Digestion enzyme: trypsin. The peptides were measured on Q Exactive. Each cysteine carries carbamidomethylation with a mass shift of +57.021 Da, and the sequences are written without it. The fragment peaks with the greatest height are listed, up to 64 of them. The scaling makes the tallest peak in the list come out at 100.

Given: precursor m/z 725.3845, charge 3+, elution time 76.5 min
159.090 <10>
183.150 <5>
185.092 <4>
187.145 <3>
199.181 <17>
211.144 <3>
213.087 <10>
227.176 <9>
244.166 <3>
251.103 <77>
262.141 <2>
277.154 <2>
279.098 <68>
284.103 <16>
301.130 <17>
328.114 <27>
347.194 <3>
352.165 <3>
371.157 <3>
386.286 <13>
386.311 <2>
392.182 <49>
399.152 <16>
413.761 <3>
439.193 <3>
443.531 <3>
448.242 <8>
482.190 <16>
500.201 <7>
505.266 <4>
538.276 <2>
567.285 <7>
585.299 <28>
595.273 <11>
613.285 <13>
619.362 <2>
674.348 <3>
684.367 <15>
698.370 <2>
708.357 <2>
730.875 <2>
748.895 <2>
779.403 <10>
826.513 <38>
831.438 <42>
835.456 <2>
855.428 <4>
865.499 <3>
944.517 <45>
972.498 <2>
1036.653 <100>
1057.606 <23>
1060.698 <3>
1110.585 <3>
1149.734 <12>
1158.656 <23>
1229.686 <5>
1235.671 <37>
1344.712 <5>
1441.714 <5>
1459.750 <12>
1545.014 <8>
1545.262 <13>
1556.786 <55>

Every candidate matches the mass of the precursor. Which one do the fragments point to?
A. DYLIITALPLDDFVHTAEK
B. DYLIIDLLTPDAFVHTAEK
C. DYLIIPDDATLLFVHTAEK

It is C, DYLIIPDDATLLFVHTAEK.

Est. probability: 0.99
Peak assignments:
m/z 347.194: y3
m/z 448.242: y4
m/z 585.299: y5
m/z 684.367: y6
m/z 831.438: y7
m/z 944.517: y8
m/z 1057.606: y9
m/z 1158.656: y10
m/z 1229.686: y11
m/z 1344.712: y12
m/z 1459.750: y13
m/z 1556.786: y14
m/z 835.456: y15++
m/z 279.098: b2
m/z 392.182: b3
m/z 505.266: b4
m/z 567.285: y5-H2O
m/z 1441.714: y13-H2O
m/z 251.103: a2
m/z 183.150: int. IP-CO
m/z 185.092: int. PD-CO
m/z 199.181: int. LI-CO
m/z 211.144: int. IP
m/z 213.087: int. PD
m/z 227.176: int. LI
m/z 277.154: int. YL
m/z 328.114: int. PDD
m/z 399.152: int. PDDA
m/z 439.193: int. HTAE
m/z 500.201: int. PDDAT
m/z 613.285: int. PDDATL